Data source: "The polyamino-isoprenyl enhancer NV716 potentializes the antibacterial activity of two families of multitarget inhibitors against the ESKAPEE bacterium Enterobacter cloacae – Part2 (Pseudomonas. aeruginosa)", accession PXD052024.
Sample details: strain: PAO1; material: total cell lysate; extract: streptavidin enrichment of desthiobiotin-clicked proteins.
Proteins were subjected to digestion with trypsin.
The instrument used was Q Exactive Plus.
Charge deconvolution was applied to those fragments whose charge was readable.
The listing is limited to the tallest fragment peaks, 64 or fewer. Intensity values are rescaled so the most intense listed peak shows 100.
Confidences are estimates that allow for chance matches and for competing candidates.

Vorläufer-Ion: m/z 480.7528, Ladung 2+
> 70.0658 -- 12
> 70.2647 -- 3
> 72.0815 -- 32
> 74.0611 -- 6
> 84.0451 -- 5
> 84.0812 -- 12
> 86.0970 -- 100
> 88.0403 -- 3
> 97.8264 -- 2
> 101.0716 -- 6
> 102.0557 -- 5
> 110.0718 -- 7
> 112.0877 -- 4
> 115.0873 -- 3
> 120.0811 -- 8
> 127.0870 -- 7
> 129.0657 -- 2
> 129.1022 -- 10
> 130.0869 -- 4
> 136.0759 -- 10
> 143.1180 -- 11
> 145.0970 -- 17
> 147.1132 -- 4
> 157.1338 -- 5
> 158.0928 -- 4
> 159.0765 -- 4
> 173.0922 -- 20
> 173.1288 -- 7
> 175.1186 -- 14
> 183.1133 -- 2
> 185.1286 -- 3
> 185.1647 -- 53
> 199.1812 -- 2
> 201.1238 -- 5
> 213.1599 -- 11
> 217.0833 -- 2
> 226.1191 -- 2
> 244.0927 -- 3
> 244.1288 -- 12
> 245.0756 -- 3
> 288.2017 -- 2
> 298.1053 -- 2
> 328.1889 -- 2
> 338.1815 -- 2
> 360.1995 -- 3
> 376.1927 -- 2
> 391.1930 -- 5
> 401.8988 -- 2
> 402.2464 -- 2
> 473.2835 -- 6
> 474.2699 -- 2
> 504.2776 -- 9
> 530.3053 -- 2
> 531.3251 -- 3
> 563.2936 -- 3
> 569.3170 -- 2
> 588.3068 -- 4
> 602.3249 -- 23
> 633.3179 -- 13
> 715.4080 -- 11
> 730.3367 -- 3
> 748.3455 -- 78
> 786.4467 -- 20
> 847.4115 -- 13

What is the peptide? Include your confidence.
LVDELSER
Reliability: very high
Alternative assignments: nothing close

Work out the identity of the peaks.
72.0815 → imm(V)
84.0451 → imm(E-H2O)
86.0970 → imm(L/I)
88.0403 → imm(D)
102.0557 → imm(E)
112.0877 → imm(R-NH3)
158.0928 → y_1-NH3+
173.1288 → internal LS-CO
175.1186 → y_1+
183.1133 → internal LS-H2O
185.1647 → a_2+
201.1238 → internal LS
213.1599 → b_2+
217.0833 → internal SE
244.1288 → y_4-NH3++
245.0756 → internal DE
328.1889 → b_3+
391.1930 → y_3+
504.2776 → y_4+
633.3179 → y_5+
730.3367 → y_6-H2O+
748.3455 → y_6+
847.4115 → y_7+

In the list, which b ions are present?
b2 and b3.